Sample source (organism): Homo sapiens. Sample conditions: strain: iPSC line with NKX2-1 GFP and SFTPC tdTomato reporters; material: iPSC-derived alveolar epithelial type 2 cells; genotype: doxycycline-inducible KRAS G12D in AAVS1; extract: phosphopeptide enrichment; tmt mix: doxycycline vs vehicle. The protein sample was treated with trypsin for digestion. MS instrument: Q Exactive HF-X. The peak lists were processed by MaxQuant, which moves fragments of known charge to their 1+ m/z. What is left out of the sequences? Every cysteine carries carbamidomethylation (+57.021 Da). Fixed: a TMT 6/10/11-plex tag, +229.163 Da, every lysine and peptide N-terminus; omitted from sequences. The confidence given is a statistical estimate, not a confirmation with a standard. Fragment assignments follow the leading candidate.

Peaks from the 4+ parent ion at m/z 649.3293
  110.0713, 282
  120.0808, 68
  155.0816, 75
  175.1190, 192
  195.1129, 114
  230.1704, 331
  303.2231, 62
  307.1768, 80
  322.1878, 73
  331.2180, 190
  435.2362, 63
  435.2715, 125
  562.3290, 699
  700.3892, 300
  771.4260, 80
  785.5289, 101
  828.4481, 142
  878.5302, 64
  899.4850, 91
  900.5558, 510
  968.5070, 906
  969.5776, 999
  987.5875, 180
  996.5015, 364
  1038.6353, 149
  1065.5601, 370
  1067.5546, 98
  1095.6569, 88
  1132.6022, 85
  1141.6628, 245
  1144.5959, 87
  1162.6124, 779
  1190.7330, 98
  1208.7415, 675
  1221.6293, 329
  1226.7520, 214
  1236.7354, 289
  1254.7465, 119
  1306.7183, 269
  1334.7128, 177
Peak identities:
y1 175.1190
y2 322.1878
y3 435.2715
y5 700.3892
y6 771.4260
y7 828.4481
y8 899.4850
b1 331.2180
b3 785.5289
b4 900.5558
b5 1067.5546
b7 1221.6293
b8 1334.7128
y9-H3PO4 968.5070
y10-H3PO4 1065.5601
y11-H3PO4 1162.6124
b5-H3PO4 969.5776
b7-H3PO4^2 562.3290
b8-H3PO4 1236.7354
a1 303.2231
a8 1306.7183
int PG 155.0816
int PP 195.1129
imm. H 110.0713
imm. F 120.0808
tag ion 230.1704
Plausible peptides: {"TPKDS(+79.97)PGIPPS(+79.97)AGAHQLFR": "very strong, 99%"}
Modified residues: phosphorylation on S5 and phosphorylation on S11
Precursor error: +0.8 ppm
Intensity explained: 75%
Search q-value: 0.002
Protein match: Ribosomal protein S6 kinase alpha-1 (RPS6KA1, Q15418)
Residues: 359-377
Observed mass: 2593.288 Da
Residues the ladder does not order: P2-K3, P6-G7, P9-S11, H15-Q16